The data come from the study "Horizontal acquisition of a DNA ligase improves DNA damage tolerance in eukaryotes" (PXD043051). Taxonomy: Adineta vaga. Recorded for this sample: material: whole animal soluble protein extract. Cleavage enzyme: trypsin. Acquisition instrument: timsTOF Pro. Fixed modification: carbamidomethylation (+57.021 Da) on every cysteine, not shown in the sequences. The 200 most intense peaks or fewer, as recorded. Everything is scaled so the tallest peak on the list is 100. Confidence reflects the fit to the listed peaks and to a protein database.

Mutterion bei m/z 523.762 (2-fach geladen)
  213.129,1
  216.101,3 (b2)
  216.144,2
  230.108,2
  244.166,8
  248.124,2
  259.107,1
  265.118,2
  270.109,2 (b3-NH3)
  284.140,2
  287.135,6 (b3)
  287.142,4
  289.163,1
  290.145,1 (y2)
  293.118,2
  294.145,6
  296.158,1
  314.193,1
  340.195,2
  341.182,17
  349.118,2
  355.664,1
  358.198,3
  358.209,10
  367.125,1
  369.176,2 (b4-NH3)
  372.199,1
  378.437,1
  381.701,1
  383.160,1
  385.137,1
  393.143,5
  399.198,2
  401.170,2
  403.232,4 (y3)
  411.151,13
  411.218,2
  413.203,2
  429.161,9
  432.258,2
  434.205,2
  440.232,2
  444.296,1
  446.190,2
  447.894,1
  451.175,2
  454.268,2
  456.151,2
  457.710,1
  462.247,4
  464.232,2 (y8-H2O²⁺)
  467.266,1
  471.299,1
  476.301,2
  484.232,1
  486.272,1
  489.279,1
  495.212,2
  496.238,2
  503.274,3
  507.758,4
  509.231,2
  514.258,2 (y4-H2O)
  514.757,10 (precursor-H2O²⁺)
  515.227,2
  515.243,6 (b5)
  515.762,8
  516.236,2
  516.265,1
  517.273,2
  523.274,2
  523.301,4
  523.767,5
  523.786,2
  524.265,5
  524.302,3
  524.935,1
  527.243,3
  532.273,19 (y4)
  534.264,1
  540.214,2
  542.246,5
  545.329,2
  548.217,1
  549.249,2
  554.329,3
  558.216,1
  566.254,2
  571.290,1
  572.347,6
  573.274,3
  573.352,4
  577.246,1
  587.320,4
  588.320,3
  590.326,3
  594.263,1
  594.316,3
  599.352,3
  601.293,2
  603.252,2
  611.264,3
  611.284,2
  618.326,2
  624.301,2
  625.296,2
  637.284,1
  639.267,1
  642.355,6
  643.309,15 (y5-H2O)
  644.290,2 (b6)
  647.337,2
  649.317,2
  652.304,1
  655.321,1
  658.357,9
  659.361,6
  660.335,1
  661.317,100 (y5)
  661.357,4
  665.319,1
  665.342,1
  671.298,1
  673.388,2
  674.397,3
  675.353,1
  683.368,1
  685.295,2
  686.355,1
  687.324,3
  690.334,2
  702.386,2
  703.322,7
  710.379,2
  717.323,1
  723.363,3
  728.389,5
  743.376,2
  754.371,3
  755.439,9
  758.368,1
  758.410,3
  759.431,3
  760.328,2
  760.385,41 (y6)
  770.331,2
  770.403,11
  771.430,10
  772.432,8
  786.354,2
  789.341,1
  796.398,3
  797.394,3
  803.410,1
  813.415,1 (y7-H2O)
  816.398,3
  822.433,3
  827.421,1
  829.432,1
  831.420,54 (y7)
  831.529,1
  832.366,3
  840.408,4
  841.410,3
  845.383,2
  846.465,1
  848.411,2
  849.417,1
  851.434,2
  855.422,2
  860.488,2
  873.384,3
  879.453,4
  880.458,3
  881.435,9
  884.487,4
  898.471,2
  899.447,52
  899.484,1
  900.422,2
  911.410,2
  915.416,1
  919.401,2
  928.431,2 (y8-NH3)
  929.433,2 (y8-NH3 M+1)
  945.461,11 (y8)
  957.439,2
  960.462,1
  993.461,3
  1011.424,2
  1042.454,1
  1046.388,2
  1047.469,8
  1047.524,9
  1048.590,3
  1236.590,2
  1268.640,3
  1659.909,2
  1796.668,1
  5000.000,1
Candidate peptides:
#1 TNAVEEIDR (0.99)
Elemental formula: C42H71N13O18
Matched intensity: 34%
Cleavages seen: 7 of 8
Neutral mass: 1045.509 Da